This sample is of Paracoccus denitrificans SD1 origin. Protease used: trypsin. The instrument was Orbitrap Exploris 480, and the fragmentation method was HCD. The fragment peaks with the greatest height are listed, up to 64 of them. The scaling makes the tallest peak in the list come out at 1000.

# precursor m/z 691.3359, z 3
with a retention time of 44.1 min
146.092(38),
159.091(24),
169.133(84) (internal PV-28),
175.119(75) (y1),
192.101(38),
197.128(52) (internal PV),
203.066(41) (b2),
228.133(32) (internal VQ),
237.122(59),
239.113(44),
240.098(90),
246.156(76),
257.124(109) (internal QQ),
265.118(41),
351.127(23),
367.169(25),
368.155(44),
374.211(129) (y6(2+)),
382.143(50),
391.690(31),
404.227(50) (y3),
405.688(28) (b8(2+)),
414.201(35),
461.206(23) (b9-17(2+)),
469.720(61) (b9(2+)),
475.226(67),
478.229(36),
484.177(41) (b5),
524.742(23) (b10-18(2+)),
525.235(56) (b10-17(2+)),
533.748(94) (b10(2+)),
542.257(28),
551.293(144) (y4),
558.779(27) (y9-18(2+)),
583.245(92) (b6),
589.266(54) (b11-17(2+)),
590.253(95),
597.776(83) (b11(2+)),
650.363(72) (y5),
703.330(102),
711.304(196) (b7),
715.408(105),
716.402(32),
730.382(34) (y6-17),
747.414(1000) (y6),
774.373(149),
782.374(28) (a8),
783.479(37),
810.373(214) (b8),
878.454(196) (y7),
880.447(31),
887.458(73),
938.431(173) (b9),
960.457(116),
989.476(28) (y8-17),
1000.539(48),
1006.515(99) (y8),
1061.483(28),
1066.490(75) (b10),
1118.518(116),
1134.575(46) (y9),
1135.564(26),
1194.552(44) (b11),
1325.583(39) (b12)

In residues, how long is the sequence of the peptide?
Peptide length = 18 residues.

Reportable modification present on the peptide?
Negative.

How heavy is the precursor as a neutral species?
2070.986 Da. Working: subtract the proton mass 1.00728 from the m/z, then multiply by 3.

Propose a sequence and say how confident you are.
{"SDSGHVQVQQQMPVFTQR": "very strong"}

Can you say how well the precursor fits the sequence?
A theoretical m/z of 691.3375 puts the error at -2.2 ppm.

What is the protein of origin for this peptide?
Amino acid/amide ABC transporter substrate-binding protein, HAAT family (Pden_0026, A1AXZ9), residues 214 to 231.

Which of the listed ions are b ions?
b2, b5, b6, b7, b8, b9, b10, b11 and b12.

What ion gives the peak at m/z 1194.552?
m/z 1194.552 is identified as b11, representing the first 11 residues (SDSGHVQVQQQ), charge 1+.